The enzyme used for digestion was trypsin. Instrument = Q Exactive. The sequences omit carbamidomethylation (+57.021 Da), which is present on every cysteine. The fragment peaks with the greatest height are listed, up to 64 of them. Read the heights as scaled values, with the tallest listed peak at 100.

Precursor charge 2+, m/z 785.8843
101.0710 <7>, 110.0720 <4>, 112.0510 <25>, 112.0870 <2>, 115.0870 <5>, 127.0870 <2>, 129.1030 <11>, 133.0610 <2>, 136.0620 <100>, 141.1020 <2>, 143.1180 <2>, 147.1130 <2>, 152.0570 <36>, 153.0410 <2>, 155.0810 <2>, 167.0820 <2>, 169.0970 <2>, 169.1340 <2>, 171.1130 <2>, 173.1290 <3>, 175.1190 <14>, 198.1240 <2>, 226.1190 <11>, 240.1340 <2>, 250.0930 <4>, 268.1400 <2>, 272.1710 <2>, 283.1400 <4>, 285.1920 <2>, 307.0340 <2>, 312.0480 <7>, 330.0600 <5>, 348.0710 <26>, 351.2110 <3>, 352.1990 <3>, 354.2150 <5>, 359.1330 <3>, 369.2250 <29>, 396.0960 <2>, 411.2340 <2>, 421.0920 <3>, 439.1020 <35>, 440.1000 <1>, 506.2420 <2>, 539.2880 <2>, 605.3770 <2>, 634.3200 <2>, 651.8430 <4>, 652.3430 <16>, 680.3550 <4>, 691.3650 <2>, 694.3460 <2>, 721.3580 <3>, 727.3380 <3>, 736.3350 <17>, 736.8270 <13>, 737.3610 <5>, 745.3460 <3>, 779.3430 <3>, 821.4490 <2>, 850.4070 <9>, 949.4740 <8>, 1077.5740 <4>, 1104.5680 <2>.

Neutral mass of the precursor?
M = (m/z − 1.00728) × 2 = 1569.754 Da.

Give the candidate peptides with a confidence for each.
* IGPQKVES(ph)PGEPPR [very strong, 99%]

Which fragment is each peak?
175.12: y1+ +R | 272.17: y2+ +P | 369.23: y3+ +P | 652.34: y6+ +PGE | 171.11: b2+ +IG | 352.20: y3-NH3+ | 721.36: y7-H3PO4+ | 850.41: y8-H3PO4+ | 949.47: y9-H3PO4+ | 1077.57: y10-H3PO4+ | 539.29: y10-H3PO4++ | 651.84: y12-H3PO4++ | 680.36: y13-H3PO4++ | 605.38: b6-H2O+ | 821.45: b8-H3PO4+ | 411.23: b8-H3PO4++ | 1104.57: b11-H3PO4+ | 143.12: a2+ | 283.14: internal GPQ | 354.22: internal PQK | 101.07: immonium Q | 112.09: immonium R-NH3